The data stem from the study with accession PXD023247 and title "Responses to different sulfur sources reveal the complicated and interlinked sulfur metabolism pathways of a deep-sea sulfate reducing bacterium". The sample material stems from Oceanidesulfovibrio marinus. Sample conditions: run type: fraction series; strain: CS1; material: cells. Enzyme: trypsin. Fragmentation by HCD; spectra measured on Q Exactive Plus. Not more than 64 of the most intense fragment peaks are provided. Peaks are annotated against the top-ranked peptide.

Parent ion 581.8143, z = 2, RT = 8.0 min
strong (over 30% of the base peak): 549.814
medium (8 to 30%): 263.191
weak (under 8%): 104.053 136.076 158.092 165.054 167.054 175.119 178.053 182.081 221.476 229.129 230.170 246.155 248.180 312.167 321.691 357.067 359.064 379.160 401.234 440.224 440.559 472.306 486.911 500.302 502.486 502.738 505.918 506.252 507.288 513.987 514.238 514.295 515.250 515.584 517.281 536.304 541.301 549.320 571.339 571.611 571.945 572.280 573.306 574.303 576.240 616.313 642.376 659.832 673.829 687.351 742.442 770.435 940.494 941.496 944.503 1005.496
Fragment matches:
p-CH4SO++: 549.814
y1: 175.119
intact tag: 230.170
M immonium: 104.053
b4: 571.339
b5: 642.376
b6: 770.435
b3: 500.302
y2-NH3: 229.129
a3: 472.306
y1-NH3: 158.092
y2: 246.155
a6: 742.442
b2: 401.234
Match: (+229.16)-GNVAAQM(+15.99)AR
Match probability: 90%
Not ruled out: n/a
Modified residues: a TMT 6/10/11-plex tag on the N-terminus and oxidation on M7
Formula: C44[13C]4H84N15[15N]O15S
Precursor error: +1.1 ppm
From protein: Sulfurtransferase (DQK91_03930, A0A6P1ZP91)
Protein positions: 81-89
Observed mass: 1161.614 Da